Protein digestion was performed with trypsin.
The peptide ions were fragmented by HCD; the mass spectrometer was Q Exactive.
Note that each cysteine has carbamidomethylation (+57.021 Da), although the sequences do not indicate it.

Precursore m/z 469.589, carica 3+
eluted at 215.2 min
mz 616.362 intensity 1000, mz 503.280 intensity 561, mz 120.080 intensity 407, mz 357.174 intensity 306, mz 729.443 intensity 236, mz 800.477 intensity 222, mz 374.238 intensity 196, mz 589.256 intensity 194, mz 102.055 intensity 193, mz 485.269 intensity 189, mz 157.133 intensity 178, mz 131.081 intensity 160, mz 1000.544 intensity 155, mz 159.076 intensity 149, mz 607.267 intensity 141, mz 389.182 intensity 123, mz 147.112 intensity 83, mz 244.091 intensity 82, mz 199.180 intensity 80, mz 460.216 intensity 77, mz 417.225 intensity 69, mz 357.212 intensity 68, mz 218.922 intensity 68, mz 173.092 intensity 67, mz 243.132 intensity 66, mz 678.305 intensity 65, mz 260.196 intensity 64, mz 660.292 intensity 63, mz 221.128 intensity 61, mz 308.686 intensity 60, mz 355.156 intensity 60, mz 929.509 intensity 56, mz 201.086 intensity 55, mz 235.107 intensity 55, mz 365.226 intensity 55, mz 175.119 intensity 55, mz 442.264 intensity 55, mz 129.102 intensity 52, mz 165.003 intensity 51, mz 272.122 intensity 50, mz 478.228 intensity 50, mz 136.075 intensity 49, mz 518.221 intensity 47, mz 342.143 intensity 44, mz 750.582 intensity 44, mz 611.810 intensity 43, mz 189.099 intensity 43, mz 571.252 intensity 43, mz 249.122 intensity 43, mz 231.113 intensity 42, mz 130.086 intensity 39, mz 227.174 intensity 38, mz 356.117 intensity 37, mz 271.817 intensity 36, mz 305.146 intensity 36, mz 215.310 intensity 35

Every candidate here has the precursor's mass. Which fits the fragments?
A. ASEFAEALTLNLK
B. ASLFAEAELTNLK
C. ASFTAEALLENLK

C.

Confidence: 99%
Interpreted peaks: 102.06 (E immonium), 120.08 (F immonium), 129.10 (y1-H2O+), 130.09 (y1-NH3+), 131.08 (a2+), 147.11 (y1+), 159.08 (b2+), 173.09 (internal TA), 199.18 (internal LL-CO), 201.09 (internal AE), 221.13 (internal FT-CO), 227.17 (internal LL), 231.11 (internal FT-H2O), 235.11 (internal SF), 243.13 (internal LE), 244.09 (internal EN), 249.12 (internal FT), 260.20 (y2+), 272.12 (internal AEA), 308.69 (y5++), 357.17 (internal LEN), 357.21 (y3-NH3+), 365.23 (y6++), 374.24 (y3+), 389.18 (b4-H2O+), 460.22 (b5-H2O+), 478.23 (b5+), 485.27 (y4-H2O+), 503.28 (y4+), 589.26 (b6-H2O+), 607.27 (b6+), 616.36 (y5+), 660.29 (b7-H2O+), 678.31 (b7+), 729.44 (y6+), 800.48 (y7+), 929.51 (y8+), 1000.54 (y9+)